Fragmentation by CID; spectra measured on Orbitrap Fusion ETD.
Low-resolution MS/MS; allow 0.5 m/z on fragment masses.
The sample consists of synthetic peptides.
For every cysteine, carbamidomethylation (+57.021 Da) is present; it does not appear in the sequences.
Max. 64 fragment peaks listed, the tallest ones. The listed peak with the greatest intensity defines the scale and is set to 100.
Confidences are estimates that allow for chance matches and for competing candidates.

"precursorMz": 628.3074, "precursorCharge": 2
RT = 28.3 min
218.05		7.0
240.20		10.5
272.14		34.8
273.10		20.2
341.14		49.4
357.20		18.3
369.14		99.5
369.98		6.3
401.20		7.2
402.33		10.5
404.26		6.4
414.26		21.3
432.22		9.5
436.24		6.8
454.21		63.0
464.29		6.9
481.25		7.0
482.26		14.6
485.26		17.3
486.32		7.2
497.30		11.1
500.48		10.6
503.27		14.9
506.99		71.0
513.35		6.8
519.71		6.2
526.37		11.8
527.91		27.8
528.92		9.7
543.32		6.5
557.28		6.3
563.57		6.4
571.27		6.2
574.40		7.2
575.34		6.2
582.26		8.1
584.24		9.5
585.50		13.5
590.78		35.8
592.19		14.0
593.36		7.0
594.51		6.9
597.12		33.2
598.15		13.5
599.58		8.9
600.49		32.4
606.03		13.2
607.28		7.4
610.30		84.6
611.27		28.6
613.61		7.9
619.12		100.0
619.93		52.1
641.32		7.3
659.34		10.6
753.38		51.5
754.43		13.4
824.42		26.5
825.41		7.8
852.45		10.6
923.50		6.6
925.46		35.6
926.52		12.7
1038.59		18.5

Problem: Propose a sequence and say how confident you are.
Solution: GCLTAGVYESAK
Match probability: 99%

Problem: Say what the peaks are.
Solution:
b2 218.05
b4-H2O 414.26
b4 432.22
b5-H2O 485.26
b5-H2O+i 486.32
b5 503.27
y5 597.12
y5+i 598.15
prec-H2O^2 619.12
b7-H2O 641.32
b7 659.34
y7 753.38
y7+i 754.43
y8 824.42
y8+i 825.41
a9 923.50
y9 925.46
y9+i 926.52
y10 1038.59

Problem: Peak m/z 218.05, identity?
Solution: Ion: b2. m/z: 218.05. Corresponds to the first 2 residues (GC), charge 1+.

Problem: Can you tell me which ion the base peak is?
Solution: m/z 619.12 is prec-H2O^2: the whole peptide after loss of water.

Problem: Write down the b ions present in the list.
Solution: b2, b4, b5 and b7.